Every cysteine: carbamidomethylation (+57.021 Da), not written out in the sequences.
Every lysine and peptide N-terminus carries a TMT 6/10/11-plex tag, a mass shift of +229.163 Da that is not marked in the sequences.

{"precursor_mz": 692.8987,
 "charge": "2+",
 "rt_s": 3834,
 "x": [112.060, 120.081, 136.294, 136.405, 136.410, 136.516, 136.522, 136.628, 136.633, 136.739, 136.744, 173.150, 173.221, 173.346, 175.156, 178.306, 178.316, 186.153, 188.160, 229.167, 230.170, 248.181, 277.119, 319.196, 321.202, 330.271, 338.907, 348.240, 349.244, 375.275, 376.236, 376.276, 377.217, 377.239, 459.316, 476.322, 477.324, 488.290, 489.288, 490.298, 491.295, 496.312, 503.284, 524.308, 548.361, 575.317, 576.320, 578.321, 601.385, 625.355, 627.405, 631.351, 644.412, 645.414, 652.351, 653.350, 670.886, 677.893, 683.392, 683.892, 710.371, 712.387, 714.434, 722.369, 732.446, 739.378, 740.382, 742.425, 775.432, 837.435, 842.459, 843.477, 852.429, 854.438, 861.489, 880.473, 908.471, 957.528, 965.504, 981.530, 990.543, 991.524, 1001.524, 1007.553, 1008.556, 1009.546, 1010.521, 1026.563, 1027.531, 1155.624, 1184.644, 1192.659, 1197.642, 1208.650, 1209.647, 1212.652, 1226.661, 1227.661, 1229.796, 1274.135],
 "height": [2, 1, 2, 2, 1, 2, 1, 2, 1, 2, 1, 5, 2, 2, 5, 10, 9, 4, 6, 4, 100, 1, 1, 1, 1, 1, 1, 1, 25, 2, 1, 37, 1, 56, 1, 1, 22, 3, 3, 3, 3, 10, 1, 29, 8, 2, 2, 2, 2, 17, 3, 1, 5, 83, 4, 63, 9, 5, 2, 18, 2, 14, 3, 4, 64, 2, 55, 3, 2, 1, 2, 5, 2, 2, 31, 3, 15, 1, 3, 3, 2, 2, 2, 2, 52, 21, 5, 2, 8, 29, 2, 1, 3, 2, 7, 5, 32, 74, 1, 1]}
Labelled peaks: 376.276 (y1); 477.324 (y2); 548.361 (y3); 645.414 (y4); 732.446 (y5); 861.489 (y6); 1008.556 (y7); 377.239 (b1); 524.308 (b2); 653.350 (b3); 740.382 (b4); 837.435 (b5); 908.471 (b6); 459.316 (y2-H2O); 627.405 (y4-H2O); 714.434 (y5-H2O); 843.477 (y6-H2O); 990.543 (y7-H2O); 722.369 (b4-H2O); 349.244 (a1); 496.312 (a2); 625.355 (a3); 712.387 (a4); 880.473 (a6); 683.892 (precursor-H2O++); 277.119 (int(FE)); 120.081 (imm F); 230.170 (cleaved tag)
Proposed sequence: FFESPATK
Assignment confidence: secure, 99%
Other possibilities: none close
Molecular formula: C60[13C]8H103N11[15N]2O17 | Monoisotopic mass: 1383.7804 Da | Explained intensity: 68% | Bond coverage: 7 of 7 | Order not shown by the fragments: none

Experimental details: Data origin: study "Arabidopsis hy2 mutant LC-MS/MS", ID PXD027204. Sample: Arabidopsis thaliana. Seedlings lysed in urea/SDS buffer, FASP digestion, TMT6 labelling, offline pre-fractionation on Ultimate 3000, nano-LC-MS/MS on Orbitrap Fusion Lumos with EASY-nLC; Proteome Discoverer 2.1 and Scaffold Q+. Sample details: strain: Col-4; material: seedlings; genotype: wild type; medium: half-strength Murashige and Skoog, 1% sucrose, agar; fraction: 5. The proteins underwent trypsin digestion. MS2 spectra: HCD, acquired on Orbitrap Fusion Lumos.